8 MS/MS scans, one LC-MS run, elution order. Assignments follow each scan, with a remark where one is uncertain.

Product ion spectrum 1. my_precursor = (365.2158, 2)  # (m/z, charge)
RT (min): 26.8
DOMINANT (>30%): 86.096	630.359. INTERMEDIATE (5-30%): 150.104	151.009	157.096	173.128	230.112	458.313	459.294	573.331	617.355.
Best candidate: VGDIVAR
P(correct): 75%
Could also be: another sequence or form, probability 25%
Peak identities: 86.096 imm. L/I, 157.096 b2, 458.313 y4, 573.331 y5, 630.359 y6

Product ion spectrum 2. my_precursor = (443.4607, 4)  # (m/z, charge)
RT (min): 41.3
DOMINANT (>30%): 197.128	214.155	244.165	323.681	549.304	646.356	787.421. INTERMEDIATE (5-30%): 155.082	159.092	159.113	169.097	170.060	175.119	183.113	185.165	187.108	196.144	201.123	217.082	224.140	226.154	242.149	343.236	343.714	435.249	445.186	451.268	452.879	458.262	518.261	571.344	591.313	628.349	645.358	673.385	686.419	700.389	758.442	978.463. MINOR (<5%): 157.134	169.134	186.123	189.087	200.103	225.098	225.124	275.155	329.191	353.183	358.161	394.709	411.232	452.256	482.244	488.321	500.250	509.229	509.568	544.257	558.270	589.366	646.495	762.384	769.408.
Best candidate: EVWGPSHSESSHYLR
P(correct): 60%
Could also be: another sequence or form, probability 40%
Peak identities: 159.092 imm. W, 175.119 y1, 201.123 a2, 451.268 y3, 452.879 y12^3, 558.270 y9^2, 762.384 y6, 978.463 y8
Probable second peptide in the scan: VSELDVPK, charge 2, m/z 443.75; its peaks: 187.108 b2, 244.165 y2, 343.236 y3, 458.262 y4, 544.257 b5, 571.344 y5, 700.389 y6, 787.421 y7

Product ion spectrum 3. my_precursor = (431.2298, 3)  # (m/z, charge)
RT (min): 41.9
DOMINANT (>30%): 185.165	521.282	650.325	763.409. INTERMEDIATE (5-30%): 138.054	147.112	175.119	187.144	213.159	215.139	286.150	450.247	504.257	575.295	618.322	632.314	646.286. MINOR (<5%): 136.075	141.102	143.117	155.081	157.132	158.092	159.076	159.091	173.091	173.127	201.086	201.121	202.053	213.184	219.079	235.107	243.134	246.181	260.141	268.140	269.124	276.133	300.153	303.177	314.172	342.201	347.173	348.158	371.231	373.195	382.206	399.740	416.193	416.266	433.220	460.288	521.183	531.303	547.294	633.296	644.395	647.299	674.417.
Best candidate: RAFEAVSDQIR
P(correct): 50%
Could also be: another sequence or form, probability 50%
Peak identities: 158.092 y1-NH3, 175.119 y1, 416.266 y3, 504.257 b4, 575.295 b5, 618.322 y5

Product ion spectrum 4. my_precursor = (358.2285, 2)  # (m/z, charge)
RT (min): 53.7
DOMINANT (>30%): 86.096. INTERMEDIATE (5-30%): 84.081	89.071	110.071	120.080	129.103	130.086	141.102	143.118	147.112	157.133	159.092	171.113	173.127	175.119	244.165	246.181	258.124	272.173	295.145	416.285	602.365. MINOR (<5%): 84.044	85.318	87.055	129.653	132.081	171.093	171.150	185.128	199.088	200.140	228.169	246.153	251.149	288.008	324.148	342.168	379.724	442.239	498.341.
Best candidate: unassigned

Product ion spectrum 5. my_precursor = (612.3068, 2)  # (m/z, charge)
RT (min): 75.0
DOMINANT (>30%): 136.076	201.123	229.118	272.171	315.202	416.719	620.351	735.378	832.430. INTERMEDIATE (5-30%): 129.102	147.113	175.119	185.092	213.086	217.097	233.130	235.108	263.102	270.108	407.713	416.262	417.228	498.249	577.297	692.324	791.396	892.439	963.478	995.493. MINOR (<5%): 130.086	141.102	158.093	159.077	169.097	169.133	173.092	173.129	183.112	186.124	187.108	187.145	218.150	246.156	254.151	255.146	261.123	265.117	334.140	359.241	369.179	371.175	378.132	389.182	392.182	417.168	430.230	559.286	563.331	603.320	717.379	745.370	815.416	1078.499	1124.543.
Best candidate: no reliable match
Several fragments fit a peptide of similar m/z: FDATVDFDPAK, charge 2, m/z 613.29; its peaks: 147.113 y1, 218.150 y2, 263.102 b2, 315.202 y3, 334.140 b3, 430.230 y4, 577.297 y5, 692.324 y6, 791.396 y7, 892.439 y8, 963.478 y9, 1078.499 y10

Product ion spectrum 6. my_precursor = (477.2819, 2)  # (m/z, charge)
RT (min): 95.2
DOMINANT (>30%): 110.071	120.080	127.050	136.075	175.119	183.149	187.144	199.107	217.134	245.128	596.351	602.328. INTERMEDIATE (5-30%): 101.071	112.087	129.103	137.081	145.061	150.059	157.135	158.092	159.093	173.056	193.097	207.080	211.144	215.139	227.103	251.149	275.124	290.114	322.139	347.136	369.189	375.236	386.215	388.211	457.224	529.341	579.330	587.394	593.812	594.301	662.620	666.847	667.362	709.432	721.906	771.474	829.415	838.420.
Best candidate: FPIPLPGGR
P(correct): 75%
Could also be: another sequence or form, probability 25%
Peak identities: 112.087 imm. R-NH3, 120.080 imm. F, 158.092 y1-NH3, 175.119 y1, 217.134 a2, 245.128 b2, 369.189 y4-NH3, 386.215 y4, 579.330 y6-NH3, 596.351 y6, 709.432 y7

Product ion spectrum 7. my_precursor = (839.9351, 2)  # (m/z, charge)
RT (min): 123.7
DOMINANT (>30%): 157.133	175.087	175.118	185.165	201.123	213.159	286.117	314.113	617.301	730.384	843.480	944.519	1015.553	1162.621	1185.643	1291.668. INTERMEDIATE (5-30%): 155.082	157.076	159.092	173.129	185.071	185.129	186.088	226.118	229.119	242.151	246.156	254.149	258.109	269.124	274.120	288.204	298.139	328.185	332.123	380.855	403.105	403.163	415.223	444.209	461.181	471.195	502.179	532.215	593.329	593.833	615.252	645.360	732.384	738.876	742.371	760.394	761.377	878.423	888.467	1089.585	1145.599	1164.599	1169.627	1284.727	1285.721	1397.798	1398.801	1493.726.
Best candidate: unidentified

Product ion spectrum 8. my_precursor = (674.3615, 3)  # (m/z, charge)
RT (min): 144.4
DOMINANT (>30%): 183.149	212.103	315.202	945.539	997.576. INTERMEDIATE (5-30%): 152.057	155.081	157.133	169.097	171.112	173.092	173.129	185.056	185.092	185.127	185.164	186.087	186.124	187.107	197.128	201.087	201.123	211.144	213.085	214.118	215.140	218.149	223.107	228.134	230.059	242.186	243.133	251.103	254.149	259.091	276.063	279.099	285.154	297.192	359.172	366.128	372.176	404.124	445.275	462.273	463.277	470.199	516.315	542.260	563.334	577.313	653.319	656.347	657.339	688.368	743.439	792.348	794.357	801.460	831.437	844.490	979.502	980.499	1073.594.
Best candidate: unidentified

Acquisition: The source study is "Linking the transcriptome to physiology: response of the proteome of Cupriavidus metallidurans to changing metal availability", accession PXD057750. Sample: Cupriavidus metallidurans CH34. Cupriavidus metallidurans CH34 and its plasmid-free derivative AE104 were challenged with a toxic metal mix or starved of metals with EDTA and compared with untreated controls. Label-free bottom-up proteomics measured the proteome changes after 3 hours (1.5 cell duplications), in soluble and membrane fractions. Recorded for this sample: medium: Tris-buffered mineral salt medium with sodium gluconate. Digestion enzyme: trypsin. MS/MS on Orbitrap Exploris 480, fragmentation by HCD.